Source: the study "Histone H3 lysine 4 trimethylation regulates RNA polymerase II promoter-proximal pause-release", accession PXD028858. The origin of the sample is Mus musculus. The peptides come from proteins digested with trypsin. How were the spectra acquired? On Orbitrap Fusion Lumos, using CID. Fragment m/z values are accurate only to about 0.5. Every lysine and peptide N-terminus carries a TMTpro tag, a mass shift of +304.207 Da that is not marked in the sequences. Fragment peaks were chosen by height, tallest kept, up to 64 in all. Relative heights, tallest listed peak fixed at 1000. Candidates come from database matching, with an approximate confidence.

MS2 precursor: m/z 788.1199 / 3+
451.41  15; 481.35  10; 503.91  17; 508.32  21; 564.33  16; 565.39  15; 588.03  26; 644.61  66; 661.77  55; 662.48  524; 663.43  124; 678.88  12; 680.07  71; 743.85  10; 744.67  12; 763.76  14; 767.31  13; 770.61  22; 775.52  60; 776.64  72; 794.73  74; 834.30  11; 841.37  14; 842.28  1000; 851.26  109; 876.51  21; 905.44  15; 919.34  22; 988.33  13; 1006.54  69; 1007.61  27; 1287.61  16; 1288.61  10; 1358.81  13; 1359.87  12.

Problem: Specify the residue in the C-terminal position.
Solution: Lysine (K)

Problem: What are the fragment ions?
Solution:
y_2	508.32
y_4	662.48
y_5	775.52
y_6	876.51
b_7	1006.54
b_9++	588.03
b_10++	644.61
b_11++	680.07
b_13++	794.73
b_14++	851.26
b_14-H2O++	842.28
y_4 isotope	663.43
b_7 isotope	1007.61

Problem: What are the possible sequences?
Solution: DITAEATPALAQTLPGGK, probability 0.99

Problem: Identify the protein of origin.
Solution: A-kinase anchor protein 12 (Akap12, Q9WTQ5), residues 920 to 937.

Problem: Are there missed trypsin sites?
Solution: Zero.